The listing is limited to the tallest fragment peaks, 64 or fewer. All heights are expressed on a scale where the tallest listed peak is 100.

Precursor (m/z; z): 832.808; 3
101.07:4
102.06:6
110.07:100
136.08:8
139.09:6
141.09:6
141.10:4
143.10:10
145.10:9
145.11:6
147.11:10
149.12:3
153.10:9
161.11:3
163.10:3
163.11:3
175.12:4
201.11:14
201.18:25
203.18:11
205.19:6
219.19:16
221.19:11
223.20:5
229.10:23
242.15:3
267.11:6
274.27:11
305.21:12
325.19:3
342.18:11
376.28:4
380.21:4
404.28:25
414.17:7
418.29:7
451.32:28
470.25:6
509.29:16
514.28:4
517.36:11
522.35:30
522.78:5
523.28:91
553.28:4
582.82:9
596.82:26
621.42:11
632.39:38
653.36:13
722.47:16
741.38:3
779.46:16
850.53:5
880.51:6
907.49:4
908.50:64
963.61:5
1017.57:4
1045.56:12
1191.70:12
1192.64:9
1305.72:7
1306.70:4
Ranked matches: {"[iTRAQ8plex]-VLDFEHFLPMLQTVAK[iTRAQ8plex]": 0.99}
Modified residues: an iTRAQ 8-plex tag on the N-terminus and an iTRAQ 8-plex tag on K16
Intensity explained: 71%
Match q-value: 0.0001
Protein: Myosin light polypeptide 6 (MYL6, P60660)
Measured neutral mass: 2495.402 Da
Order not shown by the fragments: P9-M10
Peak identities:
101.07: imm(Q)
102.06: imm(E)
110.07: imm(H)
201.11: internal PM-CO
229.10: internal PM
242.15: internal LQ
267.11: internal EH
305.21: tag ion
342.18: internal LPM
376.28: a1
404.28: b1
414.17: internal FEH
451.32: y1
514.28: b6-H2O^2+
517.36: b2
522.35: y2
523.28: b6^2+
596.82: b7^2+
621.42: y3
632.39: b3
653.36: b8^2+
722.47: y4
779.46: b4
850.53: y5
880.51: a5
908.50: b5
963.61: y6
1017.57: a6
1045.56: b6
1191.70: y8
1305.72: b8

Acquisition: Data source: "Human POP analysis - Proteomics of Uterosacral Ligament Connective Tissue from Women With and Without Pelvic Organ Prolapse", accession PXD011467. Organism of origin: Homo sapiens. Sample conditions: material: uterosacral ligament connective tissue. Proteolysis was carried out with trypsin. The peptides were measured on Q Exactive.